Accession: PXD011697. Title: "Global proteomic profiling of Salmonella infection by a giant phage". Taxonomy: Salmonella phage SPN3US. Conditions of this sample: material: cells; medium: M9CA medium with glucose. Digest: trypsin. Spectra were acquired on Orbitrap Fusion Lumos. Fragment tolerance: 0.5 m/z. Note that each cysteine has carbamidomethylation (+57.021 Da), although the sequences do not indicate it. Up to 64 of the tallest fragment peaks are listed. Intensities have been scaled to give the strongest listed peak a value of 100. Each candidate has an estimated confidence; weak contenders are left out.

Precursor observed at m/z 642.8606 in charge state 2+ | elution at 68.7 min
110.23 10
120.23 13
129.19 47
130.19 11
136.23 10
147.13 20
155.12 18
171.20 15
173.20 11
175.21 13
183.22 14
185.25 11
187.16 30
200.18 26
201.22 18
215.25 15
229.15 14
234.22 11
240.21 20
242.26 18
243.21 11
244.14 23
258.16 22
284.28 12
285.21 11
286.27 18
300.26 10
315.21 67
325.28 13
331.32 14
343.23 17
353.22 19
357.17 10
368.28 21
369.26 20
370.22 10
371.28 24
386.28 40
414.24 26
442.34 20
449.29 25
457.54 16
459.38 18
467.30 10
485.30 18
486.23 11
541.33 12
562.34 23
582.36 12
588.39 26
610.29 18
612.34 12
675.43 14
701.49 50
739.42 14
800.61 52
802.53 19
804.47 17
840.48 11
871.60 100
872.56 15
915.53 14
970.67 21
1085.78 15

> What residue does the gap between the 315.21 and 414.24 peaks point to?
Gap 99.03: valine (V), residue mass 99.07.

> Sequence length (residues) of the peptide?
It has 13 residues.

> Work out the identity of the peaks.
m/z 147.13: y(1)
m/z 331.32: y(3)
m/z 459.38: y(4)
m/z 588.39: y(5)
m/z 701.49: y(6)
m/z 800.61: y(7)
m/z 871.60: y(8)
m/z 970.67: y(9)
m/z 1085.78: y(10)
m/z 200.18: b(3)
m/z 315.21: b(4)
m/z 414.24: b(5)
m/z 485.30: b(6)
m/z 242.26: y(2)-18
m/z 442.34: y(4)-17
m/z 467.30: b(6)-18
m/z 386.28: a(5)
m/z 129.19: b(2) or y(1)-18
m/z 872.56: y(8)+i

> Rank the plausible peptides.
AGADVAVLEQALK
Probability: 0.99
Could also be: -

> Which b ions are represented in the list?
b3, b4, b5 and b6.

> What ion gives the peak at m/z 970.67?
The annotation at m/z 970.67 is y(9), which stands for the last 9 residues (VAVLEQALK), charge 1+.

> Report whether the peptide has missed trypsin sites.
Missed cleavages: none.